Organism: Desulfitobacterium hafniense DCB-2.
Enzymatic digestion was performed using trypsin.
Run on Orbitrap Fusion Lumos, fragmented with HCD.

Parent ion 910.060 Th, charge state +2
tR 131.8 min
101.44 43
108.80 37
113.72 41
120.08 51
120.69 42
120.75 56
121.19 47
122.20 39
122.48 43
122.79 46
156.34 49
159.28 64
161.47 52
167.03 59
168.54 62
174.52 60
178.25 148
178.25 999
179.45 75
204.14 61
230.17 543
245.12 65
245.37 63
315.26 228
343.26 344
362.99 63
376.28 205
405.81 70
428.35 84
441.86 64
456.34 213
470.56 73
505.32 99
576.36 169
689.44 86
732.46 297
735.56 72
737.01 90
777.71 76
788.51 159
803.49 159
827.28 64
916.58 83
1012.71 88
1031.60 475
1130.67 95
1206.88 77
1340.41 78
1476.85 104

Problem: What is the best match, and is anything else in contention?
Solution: [TMT6plex]-LLFEALDVLAEK[TMT6plex]
Probability: 99%

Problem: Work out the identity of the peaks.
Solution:
- immonium F, 120.08
- intact tag, 230.17
- a1, 315.26
- b1, 343.26
- y1, 376.28
- a2, 428.35
- b2, 456.34
- y2, 505.32
- y3, 576.36
- y4, 689.44
- b4, 732.46
- y5, 788.51
- b5, 803.49
- b6, 916.58
- b7, 1031.60
- b8, 1130.67
- y11, 1476.85

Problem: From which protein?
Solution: Serine protease (Dhaf_3307, B8G2H5), residues 767 to 778.

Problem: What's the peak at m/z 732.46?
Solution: At m/z 732.46 the ion is b4, which denotes the first 4 residues (LLFE), charge 1+.

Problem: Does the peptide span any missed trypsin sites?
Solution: No.

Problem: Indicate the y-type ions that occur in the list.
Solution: y1, y2, y3, y4, y5 and y11.